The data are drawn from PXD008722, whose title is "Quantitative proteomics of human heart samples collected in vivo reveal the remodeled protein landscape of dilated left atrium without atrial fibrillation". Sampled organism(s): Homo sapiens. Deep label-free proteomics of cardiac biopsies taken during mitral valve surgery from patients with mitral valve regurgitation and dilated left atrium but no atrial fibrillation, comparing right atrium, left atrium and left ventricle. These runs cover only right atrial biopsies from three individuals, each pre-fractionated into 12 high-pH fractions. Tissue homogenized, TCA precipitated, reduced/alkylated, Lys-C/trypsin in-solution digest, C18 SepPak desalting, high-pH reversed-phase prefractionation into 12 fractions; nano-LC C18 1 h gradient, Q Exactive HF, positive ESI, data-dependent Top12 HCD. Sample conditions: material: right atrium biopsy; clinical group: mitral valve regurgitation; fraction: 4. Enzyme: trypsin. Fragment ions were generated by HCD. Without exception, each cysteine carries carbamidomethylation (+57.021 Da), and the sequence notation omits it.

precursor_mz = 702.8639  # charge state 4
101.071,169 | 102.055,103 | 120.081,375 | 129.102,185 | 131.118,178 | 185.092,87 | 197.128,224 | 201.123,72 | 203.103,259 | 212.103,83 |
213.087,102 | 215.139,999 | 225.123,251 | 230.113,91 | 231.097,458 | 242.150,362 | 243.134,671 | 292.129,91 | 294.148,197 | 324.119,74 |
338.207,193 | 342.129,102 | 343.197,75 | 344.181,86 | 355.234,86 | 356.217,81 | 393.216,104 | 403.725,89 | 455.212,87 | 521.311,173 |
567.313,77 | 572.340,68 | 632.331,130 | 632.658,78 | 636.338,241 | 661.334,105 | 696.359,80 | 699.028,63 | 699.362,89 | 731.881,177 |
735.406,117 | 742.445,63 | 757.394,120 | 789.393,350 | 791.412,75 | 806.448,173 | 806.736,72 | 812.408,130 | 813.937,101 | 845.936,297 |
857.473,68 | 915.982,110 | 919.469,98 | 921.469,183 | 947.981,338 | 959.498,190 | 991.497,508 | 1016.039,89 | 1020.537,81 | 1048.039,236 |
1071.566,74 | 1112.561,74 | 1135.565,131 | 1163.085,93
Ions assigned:
| m/z | ion |
|---|---|
| 215.139 | a2 |
| 243.134 | b2 |
| 991.497 | y18^2 |
| 231.097 | int TE |
| 120.081 | F immonium |
| 242.150 | int LQ |
| 789.393 | y14^2 |
| 947.981 | y17^2 |
| 845.936 | y15^2 |
| 203.103 | int TE-CO |
| 225.123 | b2-H2O |
| 636.338 | y5 |
| 1048.039 | y19^2 |
| 294.148 | y2 |
| 338.207 | b3-H2O |
| 959.498 | y18-CH4SO^2 |
| 129.102 | y1-H2O |
| 921.469 | y8 |
| 731.881 | y13^2 |
| 521.311 | y4 |
| 806.448 | y7 |
| 101.071 | Q immonium |
| 1135.565 | y10 |
| 632.331 | y11^2 |
| 757.394 | y14-CH4SO^2 |
| 735.406 | y6 |
| 915.982 | y17-CH4SO^2 |
| 661.334 | y18^3 |
| 393.216 | y3 |
| 102.055 | a1 |
| 213.087 | int TE-H2O |
| 813.937 | y15-CH4SO^2 |
| 919.469 | y16^2 |
| 1163.085 | y21^2 |
| 292.129 | int SGF |
| 230.113 | int QT |
| 1016.039 | y19-CH4SO^2 |
| 403.725 | y7^2 |
| 699.362 | y19^3 iso1 |
| 355.234 | int LLQ |
| 344.181 | int TEL |
| 212.103 | int QT-H2O |
| 356.217 | b3 |
| 1020.537 | y9 |
| 696.359 | y12^2 |
| 567.313 | b5-H2O |
| 343.197 | int LQT |
| 1071.566 | y10-CH4SO |
| 1112.561 | y20^2 |
| 201.123 | int LS |
| 857.473 | y8-CH4SO |
| 572.340 | y5-CH4SO |
| 742.445 | y7-CH4SO |
| 699.028 | y19^3 |
Top candidate: ELLQTELSGFLDAQKDVDAVDKVM[+15.9949]K
ID confidence: secure
Modified residues: oxidation on M24
Error: +0.1 ppm
Intensity explained: 90%
Backbone bonds with an ion: 22 of 24
Order taken from the database: E1-L2, M24-K25